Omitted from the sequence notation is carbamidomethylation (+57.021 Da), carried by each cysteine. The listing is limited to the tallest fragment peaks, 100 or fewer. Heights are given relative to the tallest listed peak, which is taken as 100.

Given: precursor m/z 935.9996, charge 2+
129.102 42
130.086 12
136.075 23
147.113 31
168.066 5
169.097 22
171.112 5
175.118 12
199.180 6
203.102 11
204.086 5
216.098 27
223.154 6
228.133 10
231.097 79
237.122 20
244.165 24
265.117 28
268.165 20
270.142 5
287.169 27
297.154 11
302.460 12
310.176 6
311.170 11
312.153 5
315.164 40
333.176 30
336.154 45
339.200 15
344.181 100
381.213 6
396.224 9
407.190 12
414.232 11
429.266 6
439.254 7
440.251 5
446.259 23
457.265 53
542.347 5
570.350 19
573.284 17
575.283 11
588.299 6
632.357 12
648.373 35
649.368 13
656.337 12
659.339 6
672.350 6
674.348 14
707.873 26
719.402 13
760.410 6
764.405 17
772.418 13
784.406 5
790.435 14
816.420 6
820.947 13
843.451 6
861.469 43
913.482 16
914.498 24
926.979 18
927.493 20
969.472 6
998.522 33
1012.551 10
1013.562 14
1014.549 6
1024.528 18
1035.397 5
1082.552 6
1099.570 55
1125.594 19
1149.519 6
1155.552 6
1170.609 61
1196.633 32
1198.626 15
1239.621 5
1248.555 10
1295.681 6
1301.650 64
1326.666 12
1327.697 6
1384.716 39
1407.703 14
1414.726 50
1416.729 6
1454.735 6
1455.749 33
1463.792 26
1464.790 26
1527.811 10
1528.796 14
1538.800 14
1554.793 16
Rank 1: TEIILMATHTQSVLGEK (confident)
Modified residues: none; Calculated mass: 1869.9870 Da; Error: -1.3 ppm; Species: Nasonia vitripennis; Observed mass: 1869.985 Da; Stretches of unproven order: T1-E2, G15-E16
Annotation:
mz,ion
129.102,y1-H2O
130.086,y1-NH3
147.113,y1
171.112,LG internal
203.102,a2
216.098,QS internal
231.097,b2
315.164,y3-H2O
333.176,y3
344.181,b3
429.266,a4
439.254,b4-H2O
446.259,y4
457.265,b4
570.350,b5
632.357,y6
707.873,y13(2+)
760.410,y7
764.405,y14(2+)
772.418,b7
820.947,y15(2+)
843.451,y8-H2O
861.469,y8
926.979,precursor-H2O(2+)
927.493,precursor-NH3(2+)
998.522,y9
1082.552,y10-NH3
1099.570,y10
1170.609,y11
1239.621,b11
1301.650,y12
1326.666,b12
1407.703,b13-H2O
1414.726,y13
1527.811,y14
1538.800,b14

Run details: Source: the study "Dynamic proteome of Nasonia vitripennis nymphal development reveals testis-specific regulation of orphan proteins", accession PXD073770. The sample under study is from Nasonia vitripennis. Protein digestion was performed with trypsin. Note that the instrument was Q Exactive HF.